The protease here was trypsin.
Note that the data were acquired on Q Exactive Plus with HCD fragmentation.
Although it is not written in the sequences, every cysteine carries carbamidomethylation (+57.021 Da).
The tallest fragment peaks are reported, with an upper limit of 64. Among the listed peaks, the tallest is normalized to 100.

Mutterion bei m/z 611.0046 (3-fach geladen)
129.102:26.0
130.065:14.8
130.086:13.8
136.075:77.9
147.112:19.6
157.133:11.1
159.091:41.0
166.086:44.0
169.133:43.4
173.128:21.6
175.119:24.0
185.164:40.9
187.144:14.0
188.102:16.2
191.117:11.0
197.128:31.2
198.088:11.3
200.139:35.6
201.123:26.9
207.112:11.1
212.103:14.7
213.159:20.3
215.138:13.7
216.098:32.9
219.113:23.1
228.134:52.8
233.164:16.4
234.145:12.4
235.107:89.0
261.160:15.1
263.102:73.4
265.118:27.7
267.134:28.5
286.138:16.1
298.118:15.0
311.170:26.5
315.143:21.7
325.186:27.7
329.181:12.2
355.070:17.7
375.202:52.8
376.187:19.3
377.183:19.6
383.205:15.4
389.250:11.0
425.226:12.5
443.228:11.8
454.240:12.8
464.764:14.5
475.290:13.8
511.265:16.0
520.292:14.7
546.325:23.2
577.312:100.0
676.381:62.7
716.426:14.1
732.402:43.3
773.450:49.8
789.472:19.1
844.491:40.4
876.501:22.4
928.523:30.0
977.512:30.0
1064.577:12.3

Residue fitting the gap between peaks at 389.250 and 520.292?
The spacing comes out at 131.042. That corresponds to methionine (M), residue mass 131.040.

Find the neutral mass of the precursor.
It comes to 1829.992 Da, via (m/z − 1.00728) × 3.

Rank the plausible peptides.
VLTEPVQSTSLVGMLTR
Certainty: 0.99

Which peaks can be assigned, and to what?
mz,ion
175.119,y1
185.164,a2
213.159,b2
389.250,y3
520.292,y4
577.312,y5
676.381,y6
789.472,y7
876.501,y8
1064.577,y10

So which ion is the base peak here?
Peak m/z 577.312 -> y5: the last 5 residues (GMLTR), charge 1+.

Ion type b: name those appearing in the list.
b2.

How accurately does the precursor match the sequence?
theoretical_mz=611.0046; error=-0.1 ppm.